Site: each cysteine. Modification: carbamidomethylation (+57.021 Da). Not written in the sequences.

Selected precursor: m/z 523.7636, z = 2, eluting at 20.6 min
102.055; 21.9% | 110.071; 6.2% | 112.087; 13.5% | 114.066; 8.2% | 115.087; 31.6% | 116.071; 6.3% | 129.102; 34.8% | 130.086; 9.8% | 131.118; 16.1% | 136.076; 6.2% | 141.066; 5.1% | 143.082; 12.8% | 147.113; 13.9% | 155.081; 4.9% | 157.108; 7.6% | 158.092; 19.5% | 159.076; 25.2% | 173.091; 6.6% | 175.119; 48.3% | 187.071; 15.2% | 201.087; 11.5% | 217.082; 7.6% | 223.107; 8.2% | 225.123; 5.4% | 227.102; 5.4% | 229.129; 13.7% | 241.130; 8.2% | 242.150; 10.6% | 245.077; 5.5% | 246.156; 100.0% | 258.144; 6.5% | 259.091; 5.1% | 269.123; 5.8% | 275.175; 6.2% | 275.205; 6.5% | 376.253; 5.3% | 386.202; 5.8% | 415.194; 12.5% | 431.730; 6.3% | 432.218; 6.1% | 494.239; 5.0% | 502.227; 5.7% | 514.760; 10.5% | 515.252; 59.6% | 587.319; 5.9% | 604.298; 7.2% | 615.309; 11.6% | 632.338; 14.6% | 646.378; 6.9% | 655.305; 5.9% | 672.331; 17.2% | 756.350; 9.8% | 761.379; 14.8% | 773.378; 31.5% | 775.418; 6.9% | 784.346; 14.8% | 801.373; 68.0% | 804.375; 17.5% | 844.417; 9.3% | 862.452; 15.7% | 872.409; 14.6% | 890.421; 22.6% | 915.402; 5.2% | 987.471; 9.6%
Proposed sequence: REESLGEAR [99%]
Mods: none
Calculated monoisotopic mass: 1045.5152 Da
Precursor mass error: -2.5 ppm
Explained intensity: 67%
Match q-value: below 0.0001
Protein: Spectrin beta chain, non-erythrocytic 2 (SPTBN2, O15020)
Organism: Homo sapiens
Marked peaks: y2 (246.156); b7 (801.373); precursor-17^2 (515.252); y1 (175.119); a7 (773.378); internal GE-28 (159.076); y8 (890.421); imm. E (102.055); y1-17 (158.092); b6 (672.331); internal GE (187.071); y7 (761.379); b7-17 (784.346); y6 (632.338); b8 (872.409); y2-17 (229.129); imm. R-17 (112.087); b3 (415.194); b5 (615.309); internal EA (201.087); precursor-18^2 (514.760); a8 (844.417); internal ES (217.082); y1-18 (157.108); internal EA-28 (173.091); internal SLG (258.144); y4 (432.218); b6-17 (655.305); a5 (587.319); b2-17 (269.123); b4 (502.227); internal EE (259.091)

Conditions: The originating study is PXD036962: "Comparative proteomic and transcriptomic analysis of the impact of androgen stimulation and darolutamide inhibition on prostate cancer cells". Sample: Homo sapiens. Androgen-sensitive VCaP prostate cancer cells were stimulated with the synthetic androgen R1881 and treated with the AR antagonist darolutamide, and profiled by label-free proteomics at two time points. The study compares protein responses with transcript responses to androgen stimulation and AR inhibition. Conditions of this sample: strain: VCaP; material: prostate cancer cell line. Digestion: trypsin. Instrument: Q Exactive Plus (fragmentation by HCD).